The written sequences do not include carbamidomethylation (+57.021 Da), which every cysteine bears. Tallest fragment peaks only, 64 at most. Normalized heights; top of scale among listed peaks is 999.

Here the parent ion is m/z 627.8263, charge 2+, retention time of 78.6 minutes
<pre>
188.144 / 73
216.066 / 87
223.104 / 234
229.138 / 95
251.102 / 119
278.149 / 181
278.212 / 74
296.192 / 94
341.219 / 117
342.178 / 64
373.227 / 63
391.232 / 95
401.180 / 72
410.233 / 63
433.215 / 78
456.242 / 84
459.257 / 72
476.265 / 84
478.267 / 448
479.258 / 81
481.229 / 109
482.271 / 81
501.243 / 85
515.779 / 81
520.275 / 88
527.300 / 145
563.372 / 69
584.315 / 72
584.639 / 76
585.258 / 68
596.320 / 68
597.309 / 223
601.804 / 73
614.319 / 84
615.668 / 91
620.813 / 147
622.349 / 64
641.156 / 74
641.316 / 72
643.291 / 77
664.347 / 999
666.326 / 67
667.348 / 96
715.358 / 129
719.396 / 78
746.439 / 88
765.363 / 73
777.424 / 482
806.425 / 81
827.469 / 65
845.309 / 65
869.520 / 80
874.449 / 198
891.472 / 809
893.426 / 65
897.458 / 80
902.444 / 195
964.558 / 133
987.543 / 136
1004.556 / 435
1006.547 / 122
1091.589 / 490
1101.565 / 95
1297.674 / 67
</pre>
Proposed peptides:
  YSLNLWSIMK | near certain
Mods: none
Molecular formula: C59H91N13O15S
Calculated mass: 1253.6478 Da
Neutral mass: 1253.638 Da
Cleavage: one end was not made by the enzyme
Interpreted peaks: 664.347 [y5], 891.472 [y7], 1091.589 [y9], 777.424 [y6], 478.267 [y4], 1004.556 [y8], 223.104 [a2], 874.449 [y7-NH3], 278.149 [y2], 251.102 [b2], 341.219 [LNL internal], 391.232 [y3], 501.243 [NLWS internal], 373.227 [y3-H2O]

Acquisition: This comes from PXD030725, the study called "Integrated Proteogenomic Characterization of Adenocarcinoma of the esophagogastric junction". Source species: Homo sapiens. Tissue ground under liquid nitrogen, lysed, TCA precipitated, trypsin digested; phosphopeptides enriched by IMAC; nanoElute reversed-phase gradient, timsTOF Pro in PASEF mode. Conditions of this sample: material: esophagogastric junction tissue. Peptides were generated by digestion with trypsin.